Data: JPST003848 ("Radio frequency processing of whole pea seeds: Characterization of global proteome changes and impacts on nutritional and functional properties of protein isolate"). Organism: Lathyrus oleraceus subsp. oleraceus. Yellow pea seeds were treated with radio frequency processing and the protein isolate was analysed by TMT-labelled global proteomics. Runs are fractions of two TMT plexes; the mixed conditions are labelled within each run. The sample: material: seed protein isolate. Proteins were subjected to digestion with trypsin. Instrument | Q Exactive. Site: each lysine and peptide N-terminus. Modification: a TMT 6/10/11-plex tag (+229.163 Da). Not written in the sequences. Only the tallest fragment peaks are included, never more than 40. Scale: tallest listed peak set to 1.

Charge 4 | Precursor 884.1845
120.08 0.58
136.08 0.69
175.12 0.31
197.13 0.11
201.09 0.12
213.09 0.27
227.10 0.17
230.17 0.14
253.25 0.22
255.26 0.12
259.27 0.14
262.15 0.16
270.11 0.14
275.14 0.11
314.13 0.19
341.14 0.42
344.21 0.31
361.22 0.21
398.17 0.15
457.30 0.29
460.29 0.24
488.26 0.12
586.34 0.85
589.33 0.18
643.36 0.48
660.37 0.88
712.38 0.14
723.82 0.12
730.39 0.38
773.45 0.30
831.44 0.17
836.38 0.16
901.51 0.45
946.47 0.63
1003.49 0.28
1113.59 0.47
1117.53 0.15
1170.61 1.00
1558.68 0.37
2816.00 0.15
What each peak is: y1 +R at 175.12 | y2 +S at 262.15 | y3 +V at 361.22 | y4 +V at 460.29 | y5 +E at 589.33 | y6 +A at 660.37 | y7 +I at 773.45 | y8 +Q at 901.51 | y10 +PD at 1113.59 | y11 +G at 1170.61 | b1 +N at 344.21 | b2 +L at 457.30 | b3 +E at 586.34 | b4 +G at 643.36 | b5 +S at 730.39 | b6 +T at 831.44 | b7 +D at 946.47 | b8 +G at 1003.49 | b9 +N at 1117.53 | b5-H2O at 712.38 | b13-H2O at 1558.68 | internal AE at 201.09 | internal PD at 213.09 | internal GPD at 270.11 | internal PDQ at 341.14 | internal GPDQ at 398.17 | whole tag at 230.17
Interpretation: NLEGSTDGNTDENLMLTETVGPDQIAEVVSR
P(correct): 99%
Molecular formula: C143[13C]4H242N39[15N]O58S; Explained intensity: 77%; Cleavages seen: 19 of 30; Species: Pisum sativum; Order not fixed by the main ion series: T10-V20, P22-D23